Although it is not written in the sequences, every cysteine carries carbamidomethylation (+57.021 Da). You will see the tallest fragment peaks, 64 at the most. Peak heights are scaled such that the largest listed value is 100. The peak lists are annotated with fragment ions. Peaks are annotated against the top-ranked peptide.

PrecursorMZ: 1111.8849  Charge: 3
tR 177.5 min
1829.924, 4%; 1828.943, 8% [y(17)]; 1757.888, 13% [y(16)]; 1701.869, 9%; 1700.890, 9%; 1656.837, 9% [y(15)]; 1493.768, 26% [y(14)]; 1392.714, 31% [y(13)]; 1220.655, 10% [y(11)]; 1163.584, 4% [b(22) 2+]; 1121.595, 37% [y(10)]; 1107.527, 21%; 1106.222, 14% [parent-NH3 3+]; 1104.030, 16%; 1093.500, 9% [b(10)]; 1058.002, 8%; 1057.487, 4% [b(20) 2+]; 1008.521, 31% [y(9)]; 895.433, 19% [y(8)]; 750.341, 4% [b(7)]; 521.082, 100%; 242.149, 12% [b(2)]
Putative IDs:
1. IQADNAHLDDKQGVATYTGDVIITQGSMMIK (90%)
PTMs: none | Molecular formula: C142H233N39O49S2 | Explained intensity: 58% | Protein: Lipopolysaccharide export system protein LptA (lptA, Q88P98) | Location: 35-65

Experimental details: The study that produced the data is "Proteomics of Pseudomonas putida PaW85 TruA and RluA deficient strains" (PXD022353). Sample species: Pseudomonas putida KT2440. Sample conditions: strain: PaW85 (KT2440 isogenic); material: whole cells; genotype: rluA deletion; medium: M9 glucose + casamino acids; time: mid-log phase. The enzyme used for digestion was trypsin. Instrument | LTQ Orbitrap XL.